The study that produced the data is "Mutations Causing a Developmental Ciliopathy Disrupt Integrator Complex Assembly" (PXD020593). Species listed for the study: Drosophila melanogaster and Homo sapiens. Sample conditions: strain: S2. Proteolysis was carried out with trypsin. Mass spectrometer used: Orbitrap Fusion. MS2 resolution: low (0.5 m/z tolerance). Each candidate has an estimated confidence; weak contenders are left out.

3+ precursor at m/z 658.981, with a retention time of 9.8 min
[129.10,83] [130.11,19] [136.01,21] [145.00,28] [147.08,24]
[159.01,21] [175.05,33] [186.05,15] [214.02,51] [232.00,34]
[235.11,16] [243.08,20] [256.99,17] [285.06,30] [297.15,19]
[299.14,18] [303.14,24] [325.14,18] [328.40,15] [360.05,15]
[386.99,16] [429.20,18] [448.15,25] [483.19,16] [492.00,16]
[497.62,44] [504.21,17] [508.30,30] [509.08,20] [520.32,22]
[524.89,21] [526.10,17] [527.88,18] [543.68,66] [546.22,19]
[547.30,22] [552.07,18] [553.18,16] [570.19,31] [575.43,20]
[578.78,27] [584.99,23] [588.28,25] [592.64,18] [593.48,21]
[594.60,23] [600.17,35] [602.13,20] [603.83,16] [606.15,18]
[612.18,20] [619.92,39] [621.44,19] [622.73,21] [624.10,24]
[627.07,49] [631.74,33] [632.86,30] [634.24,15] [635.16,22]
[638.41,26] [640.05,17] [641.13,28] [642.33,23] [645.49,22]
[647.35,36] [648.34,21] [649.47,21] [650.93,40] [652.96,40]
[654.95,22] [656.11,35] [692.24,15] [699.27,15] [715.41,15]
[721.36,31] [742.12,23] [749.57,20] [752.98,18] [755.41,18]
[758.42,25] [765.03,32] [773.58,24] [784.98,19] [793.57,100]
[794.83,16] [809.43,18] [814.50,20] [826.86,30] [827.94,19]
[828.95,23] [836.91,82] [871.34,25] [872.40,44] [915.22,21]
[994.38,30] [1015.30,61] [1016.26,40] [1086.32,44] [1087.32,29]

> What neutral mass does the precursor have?
The expression (m/z − 1.00728) × 3 evaluates to 1973.921 Da.

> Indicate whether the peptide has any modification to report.
The answer is no.

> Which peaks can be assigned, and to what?
175.05 → y1 +R
448.15 → y4 +SSV
656.11 → y6 +HA
871.34 → y8 +NT
1015.30 → y10 +GS
1086.32 → y11 +A
543.68 → y11^2
600.17 → y12^2 +L
721.36 → y15^2 +GAN
765.03 → y16^2 +S
793.57 → y17^2 +G
836.91 → y18^2 +S
872.40 → y19^2 +A
145.00 → b2 +SG
232.00 → b3 +S
652.96 → p-H2O^3
1016.26 → y10 iso1
1087.32 → y11 iso1

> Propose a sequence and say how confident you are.
SGSASGSGANLAGSNTHASSVR
Reliability: 99%

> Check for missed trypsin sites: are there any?
No missed sites.

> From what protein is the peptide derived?
Transcription factor Ken (ken, O77459, Drosophila melanogaster), residues 477 to 498.

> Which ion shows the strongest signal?
Ion y17^2 is the peak at m/z 793.57: the last 17 residues (GSGANLAGSNTHASSVR), charge 2+.